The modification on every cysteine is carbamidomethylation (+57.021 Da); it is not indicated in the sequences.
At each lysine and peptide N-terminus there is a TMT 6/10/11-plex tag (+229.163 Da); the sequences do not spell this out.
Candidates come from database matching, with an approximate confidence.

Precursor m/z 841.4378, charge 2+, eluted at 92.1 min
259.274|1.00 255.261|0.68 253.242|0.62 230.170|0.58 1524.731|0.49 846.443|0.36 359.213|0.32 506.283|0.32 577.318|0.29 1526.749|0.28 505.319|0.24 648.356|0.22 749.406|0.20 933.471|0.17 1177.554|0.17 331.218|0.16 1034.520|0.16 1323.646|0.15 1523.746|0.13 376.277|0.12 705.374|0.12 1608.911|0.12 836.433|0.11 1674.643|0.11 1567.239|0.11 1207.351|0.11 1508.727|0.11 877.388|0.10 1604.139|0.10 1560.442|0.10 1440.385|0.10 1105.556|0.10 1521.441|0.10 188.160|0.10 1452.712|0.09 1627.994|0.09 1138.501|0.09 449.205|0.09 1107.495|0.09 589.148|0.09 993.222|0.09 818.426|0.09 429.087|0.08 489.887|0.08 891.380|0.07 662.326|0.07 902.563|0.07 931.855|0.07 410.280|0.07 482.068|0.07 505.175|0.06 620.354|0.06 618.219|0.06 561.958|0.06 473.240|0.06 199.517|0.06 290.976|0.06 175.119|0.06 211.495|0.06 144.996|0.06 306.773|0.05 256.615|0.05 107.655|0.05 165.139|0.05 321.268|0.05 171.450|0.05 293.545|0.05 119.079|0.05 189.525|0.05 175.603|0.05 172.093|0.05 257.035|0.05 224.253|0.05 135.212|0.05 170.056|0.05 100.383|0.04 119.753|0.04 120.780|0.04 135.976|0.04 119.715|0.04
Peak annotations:
y1+ 376.277
y2+ 505.319
y3+ 620.354
y5+ 846.443
y7+ 1034.520
y8+ 1105.556
y10+ 1323.646
y10++ 662.326
b1+ 359.213
b2+ 506.283
b3+ 577.318
b4+ 648.356
b5+ 749.406
b6+ 836.433
b7+ 933.471
b9+ 1177.554
b6-H2O+ 818.426
a1+ 331.218
cleaved tag 230.170
Putative peptide: EFAATSPEDEK
Chance of being right: 99%
Lower-ranked matches: none
Modifications: only the fixed ones
Formula: C68[13C]8H118N14[15N]2O26
Precursor mass error: -0.1 ppm
Matched intensity: 35%
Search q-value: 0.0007
Protein's organism: Mytilus galloprovincialis
Residues whose order the peaks leave open: none

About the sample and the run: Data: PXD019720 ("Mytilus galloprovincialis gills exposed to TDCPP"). organism=Mytilus galloprovincialis. The sample: run type: fraction series; material: gills; mixed conditions: control, solvent control (acetone) and TDCPP 10 µg/L at 7 and 28 days; extract: high pH reversed-phase peptide fraction; fraction: fraction 1. Enzyme used for proteolysis: trypsin. Data were collected on LTQ Orbitrap Elite.